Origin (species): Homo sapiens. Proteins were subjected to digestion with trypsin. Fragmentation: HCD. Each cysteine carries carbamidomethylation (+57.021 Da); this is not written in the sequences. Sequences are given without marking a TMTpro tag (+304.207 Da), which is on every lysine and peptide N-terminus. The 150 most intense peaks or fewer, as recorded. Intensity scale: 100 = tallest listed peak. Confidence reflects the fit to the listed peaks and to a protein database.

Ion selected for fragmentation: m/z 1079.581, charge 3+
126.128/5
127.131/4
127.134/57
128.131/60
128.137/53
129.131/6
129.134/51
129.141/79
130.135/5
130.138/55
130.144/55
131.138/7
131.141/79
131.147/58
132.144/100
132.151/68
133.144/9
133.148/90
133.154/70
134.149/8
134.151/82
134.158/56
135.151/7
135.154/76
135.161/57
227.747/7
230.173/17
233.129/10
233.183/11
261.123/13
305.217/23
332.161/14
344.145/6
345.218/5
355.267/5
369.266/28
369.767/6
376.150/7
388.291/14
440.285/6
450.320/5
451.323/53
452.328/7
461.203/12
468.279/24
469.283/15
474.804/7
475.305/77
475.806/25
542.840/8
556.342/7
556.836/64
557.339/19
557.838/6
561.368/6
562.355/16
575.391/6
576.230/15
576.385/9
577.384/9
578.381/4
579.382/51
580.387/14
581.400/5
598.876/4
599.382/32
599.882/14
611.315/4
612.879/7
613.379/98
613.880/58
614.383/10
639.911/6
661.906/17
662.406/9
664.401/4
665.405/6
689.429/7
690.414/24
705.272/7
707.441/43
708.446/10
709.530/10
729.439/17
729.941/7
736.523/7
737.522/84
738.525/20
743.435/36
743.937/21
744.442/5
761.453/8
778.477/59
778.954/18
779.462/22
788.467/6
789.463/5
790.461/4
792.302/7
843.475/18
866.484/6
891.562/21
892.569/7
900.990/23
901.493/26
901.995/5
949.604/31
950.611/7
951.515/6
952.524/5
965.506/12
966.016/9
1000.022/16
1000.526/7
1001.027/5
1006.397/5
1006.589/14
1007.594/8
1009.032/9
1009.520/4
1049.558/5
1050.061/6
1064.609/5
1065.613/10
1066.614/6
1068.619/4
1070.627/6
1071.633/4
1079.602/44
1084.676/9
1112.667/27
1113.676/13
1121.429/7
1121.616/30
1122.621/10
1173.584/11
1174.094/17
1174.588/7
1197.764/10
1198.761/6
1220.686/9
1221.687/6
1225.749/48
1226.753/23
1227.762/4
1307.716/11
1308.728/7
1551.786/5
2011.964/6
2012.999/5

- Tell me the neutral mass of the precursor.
  Take the m/z, subtract 1.00728, multiply what remains by 3, and you get 3235.721 Da.

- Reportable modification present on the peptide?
  Nope.

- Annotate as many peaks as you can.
  451.32 = y1+ +K, 579.38 = y2+ +Q, 707.44 = y3+ +Q, 778.48 = y4+ +A, 891.56 = y5+ +L, 1006.59 = y6+ +D, 1121.62 = y7+ +D, 1220.69 = y8+ +V, 1307.72 = y9+ +S, 1551.79 = y11+ +DE, 2011.96 = y15+, 737.52 = b1+ +K, 369.27 = b1++, 949.60 = b3+ +PD, 475.31 = b3++, 1112.67 = b4+ +Y, 556.84 = b4++, 1225.75 = b5+ +L, 613.38 = b5++, 661.91 = b6++ +P, 743.44 = b7++ +Y, 778.95 = b8++ +A, 843.48 = b9++ +E, 900.99 = b10++ +D, 965.51 = b11++ +E, 1009.03 = b12++ +S, 1173.58 = b15++ +VDD, 561.37 = y2-H2O+, 562.36 = y2-NH3+, 689.43 = y3-H2O+, 690.41 = y3-NH3+, 761.45 = y4-NH3+, 1000.02 = b12-H2O++, 1049.56 = b13-H2O++, 709.53 = a1+, 1084.68 = a4+, 233.13 = int(PY-CO), 261.12 = int(PY), 332.16 = int(PYA), 344.15 = int(DDL), 376.15 = int(PDY), 461.20 = int(PYAE), 576.23 = int(PYAED), 705.27 = int(PYAEDE), 305.22 = tag ion, 126.13 = reporter, 127.13 = reporter, 127.13 = reporter, 128.13 = reporter, 128.14 = reporter, 129.13 = reporter, 129.13 = reporter, 129.14 = reporter, 130.14 = reporter, 130.14 = reporter, 130.14 = reporter, 131.14 = reporter, 131.14 = reporter, 131.15 = reporter, 132.14 = reporter, 132.15 = reporter, 133.14 = reporter, 133.15 = reporter, 133.15 = reporter, 134.15 = reporter, 134.15 = reporter, 134.16 = reporter, 135.15 = reporter, 135.15 = reporter, 135.16 = reporter, 369.77 = b1++ 13C, 452.33 = y1+ 13C, 475.81 = b3++ 13C, 557.34 = b4++ 13C, 557.84 = b4++ 13C2, 580.39 = y2+ 13C, 613.88 = b5++ 13C, 614.38 = b5++ 13C2, 662.41 = b6++ 13C, 708.45 = y3+ 13C, 738.53 = b1+ 13C, 743.94 = b7++ 13C, 744.44 = b7++ 13C2, 779.46 = b8++ 13C, 892.57 = y5+ 13C, 901.49 = b10++ 13C, 902.00 = b10++ 13C2, 950.61 = b3+ 13C, 966.02 = b11++ 13C, 1000.53 = b12-H2O++ 13C, 1001.03 = b12-H2O++ 13C2, 1007.59 = y6+ 13C, 1050.06 = b13-H2O++ 13C, 1113.68 = b4+ 13C, 1122.62 = y7+ 13C, 1174.09 = b15++ 13C, 1174.59 = b15++ 13C2, 1221.69 = y8+ 13C, 1226.75 = b5+ 13C, 1227.76 = b5+ 13C2, 1308.73 = y9+ 13C

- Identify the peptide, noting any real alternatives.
  KPDYLPYAEDESVDDLAQQK
Estimated confidence: 0.99
Competing matches: none close

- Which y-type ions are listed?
  y1, y2, y3, y4, y5, y6, y7, y8, y9, y11 and y15.

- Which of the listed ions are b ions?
  b1, b3, b4, b5, b6, b7, b8, b9, b10, b11, b12 and b15.

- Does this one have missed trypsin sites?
  No missed sites.

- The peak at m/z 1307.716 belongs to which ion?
  m/z 1307.716 is labelled y9+, which refers to the last 9 residues (SVDDLAQQK), charge 1+.